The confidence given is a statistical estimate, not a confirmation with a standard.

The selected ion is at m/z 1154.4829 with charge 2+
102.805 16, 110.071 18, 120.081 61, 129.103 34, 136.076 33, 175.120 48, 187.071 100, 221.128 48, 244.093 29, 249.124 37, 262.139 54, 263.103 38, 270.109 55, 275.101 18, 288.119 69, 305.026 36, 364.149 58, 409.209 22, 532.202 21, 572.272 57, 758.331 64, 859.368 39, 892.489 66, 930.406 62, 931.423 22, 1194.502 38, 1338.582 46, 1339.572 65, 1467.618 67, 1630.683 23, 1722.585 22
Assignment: GETFDQYEGSTYATGEYFDK
Confidence: confident, 99%
Mass error: +0.9 ppm; Source protein: Ribonucleoside-diphosphate reductase subunit alpha (nrdE, P50620); Order taken from the database: G1-E2, F4-Q6, G9-Y12, G15-E16, D19-K20
Peak identities: 120.081 imm(F), 129.103 y1-H2O, 136.076 imm(Y), 187.071 b2, 221.128 internal-TF-CO, 244.093 internal-DQ, 249.124 internal-TF, 262.139 y2, 263.103 internal-FD, 270.109 b3-H2O, 288.119 b3, 364.149 internal-TFD, 409.209 y3, 532.202 b5-H2O, 572.272 y4, 758.331 y6, 859.368 y7, 930.406 y8, 1338.582 y12, 1467.618 y13, 1630.683 y14

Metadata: The sample under study is from Bacillus subtilis subsp. subtilis str. 168. Conditions of this sample: strain: 168. Peptides were generated by digestion with trypsin. MS used: Q Exactive.